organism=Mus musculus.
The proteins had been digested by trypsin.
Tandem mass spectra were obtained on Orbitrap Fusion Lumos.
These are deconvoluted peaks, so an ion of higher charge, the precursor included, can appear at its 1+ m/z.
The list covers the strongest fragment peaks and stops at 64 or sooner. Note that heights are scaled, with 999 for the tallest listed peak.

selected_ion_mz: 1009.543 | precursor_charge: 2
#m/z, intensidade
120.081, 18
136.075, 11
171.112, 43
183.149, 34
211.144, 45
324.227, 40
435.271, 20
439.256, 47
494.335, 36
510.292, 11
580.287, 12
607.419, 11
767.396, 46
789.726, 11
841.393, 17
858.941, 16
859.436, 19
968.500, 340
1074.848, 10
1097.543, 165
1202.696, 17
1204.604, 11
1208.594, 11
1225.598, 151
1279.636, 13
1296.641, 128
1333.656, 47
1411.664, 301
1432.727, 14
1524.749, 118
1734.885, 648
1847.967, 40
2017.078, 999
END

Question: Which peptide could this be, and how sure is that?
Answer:
#1 AVLPLLDAQEPC(+57.02)YLLFR - near certain

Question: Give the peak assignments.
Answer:
mz,ion
120.081,Imm-F
136.075,Imm-Y
171.112,b2
183.149,internal LP-CO
211.144,internal LP
324.227,internal LPL
435.271,y3
439.256,internal PLLD
494.335,b5
510.292,internal PLLDA
607.419,b6
858.941,y14-H2O^2
859.436,y14-NH3^2
968.500,y7
1097.543,y8
1225.598,y9
1296.641,y10
1411.664,y11
1524.749,y12
1734.885,y14
1847.967,y15

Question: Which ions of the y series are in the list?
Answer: y3, y7, y8, y9, y10, y11, y12, y14 and y15.